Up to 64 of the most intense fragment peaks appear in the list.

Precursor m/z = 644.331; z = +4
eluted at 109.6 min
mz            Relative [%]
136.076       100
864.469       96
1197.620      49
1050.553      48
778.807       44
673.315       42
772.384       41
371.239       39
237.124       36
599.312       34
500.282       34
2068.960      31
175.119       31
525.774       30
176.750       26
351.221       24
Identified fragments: 175.12 [y(1)] | 371.24 [y(3)] | 500.28 [y(4)] | 864.47 [y(7)] | 1050.55 [y(8)] | 525.77 [y(8)++] | 1197.62 [y(9)] | 599.31 [y(9)++] | 673.32 [b(7)] | 772.38 [b(8)] | 136.08 [imm(Y)]
Match: SKDGGLDVIETYVFWNLHEPVR, 0.90
Molecular formula: C118H176N30O35
Matched intensity: 77%
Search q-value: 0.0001
Neutral mass: 2573.295 Da
Order taken from the database: S1-D7, I9-V13, N16-H18, P20-V21

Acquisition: Species of origin: Cajanus cajan. Experimental condition: material: leaf. Enzyme used for proteolysis: trypsin. Data were collected on Q Exactive HF.